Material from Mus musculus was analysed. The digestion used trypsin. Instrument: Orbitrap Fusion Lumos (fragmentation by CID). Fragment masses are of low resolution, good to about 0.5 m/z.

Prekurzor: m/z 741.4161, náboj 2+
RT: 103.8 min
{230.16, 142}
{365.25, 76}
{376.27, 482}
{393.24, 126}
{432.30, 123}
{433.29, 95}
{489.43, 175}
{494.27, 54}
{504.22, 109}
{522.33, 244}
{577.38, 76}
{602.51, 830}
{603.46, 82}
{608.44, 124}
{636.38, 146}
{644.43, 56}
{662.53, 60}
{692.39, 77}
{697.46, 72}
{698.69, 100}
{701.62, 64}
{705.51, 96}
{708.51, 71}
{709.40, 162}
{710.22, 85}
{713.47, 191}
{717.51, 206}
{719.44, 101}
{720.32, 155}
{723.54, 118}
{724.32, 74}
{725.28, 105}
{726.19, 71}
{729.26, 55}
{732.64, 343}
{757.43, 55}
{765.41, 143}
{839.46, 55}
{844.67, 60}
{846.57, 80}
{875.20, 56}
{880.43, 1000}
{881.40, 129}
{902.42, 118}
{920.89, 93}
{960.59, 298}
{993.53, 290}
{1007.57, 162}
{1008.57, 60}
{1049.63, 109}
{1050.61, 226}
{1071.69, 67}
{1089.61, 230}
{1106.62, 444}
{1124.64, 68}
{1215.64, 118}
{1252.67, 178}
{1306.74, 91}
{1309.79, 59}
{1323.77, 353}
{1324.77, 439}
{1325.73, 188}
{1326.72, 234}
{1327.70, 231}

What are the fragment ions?
y1 = 376.27 | y2 = 489.43 | y3 = 602.51 | y4 = 717.51 | y5 = 846.57 | y6 = 960.59 | y7 = 1089.61 | b1 = 393.24 | b2 = 522.33 | b3 = 636.38 | b4 = 765.41 | b5 = 880.43 | b6 = 993.53 | b7 = 1106.62 | y7-H2O = 1071.69 | b2-H2O = 504.22 | a1 = 365.25 | a2 = 494.27 | a3 = 608.44 | prec-H2O^2 = 732.64 | y3 isotope = 603.46 | b5 isotope = 881.40

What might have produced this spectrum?
1) (+229.16)-YENEDLIK(+229.16), confident, 99%

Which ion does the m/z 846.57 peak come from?
m/z 846.57 is labelled y5, which refers to the last 5 residues (EDLIK), charge 1+.

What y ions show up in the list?
y1, y2, y3, y4, y5, y6 and y7.

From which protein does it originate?
Coiled-coil domain-containing protein 25 (Ccdc25, Q78PG9), residues 24 to 31.